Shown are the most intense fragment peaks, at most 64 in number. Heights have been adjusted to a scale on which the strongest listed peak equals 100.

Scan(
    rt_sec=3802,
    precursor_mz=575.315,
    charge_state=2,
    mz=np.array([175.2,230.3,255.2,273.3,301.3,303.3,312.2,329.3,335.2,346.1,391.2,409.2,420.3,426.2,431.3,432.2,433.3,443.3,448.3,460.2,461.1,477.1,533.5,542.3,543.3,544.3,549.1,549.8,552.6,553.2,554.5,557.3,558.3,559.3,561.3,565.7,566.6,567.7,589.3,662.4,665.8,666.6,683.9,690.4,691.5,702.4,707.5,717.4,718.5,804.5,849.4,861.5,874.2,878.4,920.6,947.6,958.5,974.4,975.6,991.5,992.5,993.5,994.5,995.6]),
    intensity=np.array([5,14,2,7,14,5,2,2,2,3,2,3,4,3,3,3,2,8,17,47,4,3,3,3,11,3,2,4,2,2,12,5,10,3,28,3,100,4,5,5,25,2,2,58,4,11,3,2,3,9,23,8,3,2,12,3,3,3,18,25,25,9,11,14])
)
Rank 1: [TMT6plex]-AFLENGNR
P(correct): 99%
Modifications: a TMT 6/10/11-plex tag on the N-terminus
Chemical formula: C47[13C]4H81N14[15N]O15
Calculated monoisotopic mass: 1148.6141 Da
Matched intensity: 62%
Order not shown by the fragments: none
Ions assigned: y1 = 175.2, y3 = 346.1, y4 = 460.2, y5 = 589.3, y6 = 702.4, y7 = 849.4, b1 = 301.3, b2 = 448.3, b3 = 561.3, b4 = 690.4, b5 = 804.5, b6 = 861.5, b7 = 975.6, y3-NH3 = 329.3, y4-NH3 = 443.3, b3-H2O = 543.3, b7-NH3 = 958.5, a1 = 273.3, a2 = 420.3, a3 = 533.5, a7 = 947.6, parent-H2O++ = 566.6, y4 M+1 = 461.1, b4 M+1 = 691.5

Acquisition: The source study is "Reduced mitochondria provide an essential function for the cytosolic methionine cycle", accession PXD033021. Source organism: Paratrimastix pyriformis. Experimental condition: material: cells; tmt channels: differential centrifugation subcellular fractions (LOPIT). Protein digestion was performed with trypsin. Measured on Orbitrap Fusion (CID). Expect fragment mass errors of up to 0.5 m/z.